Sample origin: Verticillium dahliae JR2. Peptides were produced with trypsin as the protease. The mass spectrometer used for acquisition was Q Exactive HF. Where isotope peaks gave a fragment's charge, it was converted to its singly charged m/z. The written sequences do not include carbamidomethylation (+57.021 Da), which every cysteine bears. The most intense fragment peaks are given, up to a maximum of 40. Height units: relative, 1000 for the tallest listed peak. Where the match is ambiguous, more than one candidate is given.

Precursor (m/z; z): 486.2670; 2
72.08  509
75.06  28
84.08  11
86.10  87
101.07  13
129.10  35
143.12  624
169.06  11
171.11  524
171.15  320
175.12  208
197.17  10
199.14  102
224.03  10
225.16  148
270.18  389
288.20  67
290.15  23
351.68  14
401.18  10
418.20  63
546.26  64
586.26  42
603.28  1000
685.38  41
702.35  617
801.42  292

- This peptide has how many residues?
  Residues: 9.

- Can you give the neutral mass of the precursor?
  (m/z − 1.00728) × 2 = 970.519 Da.

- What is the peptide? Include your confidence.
  GIVVGQQDR
Assignment confidence: almost certain

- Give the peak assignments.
  Imm-V 72.08, Imm-L/I 86.10, Imm-Q 101.07, a2 143.12, b2 171.11, internal VV-CO 171.15, y1 175.12, internal VV 199.14, b3 270.18, y2 290.15, y6 2+ 351.68, y3-NH3 401.18, y3 418.20, y4 546.26, y5-NH3 586.26, y5 603.28, y6 702.35, y7 801.42

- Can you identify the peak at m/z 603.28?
  The peak at m/z 603.28 is the ion y5, which here means the last 5 residues (GQQDR), charge 1+.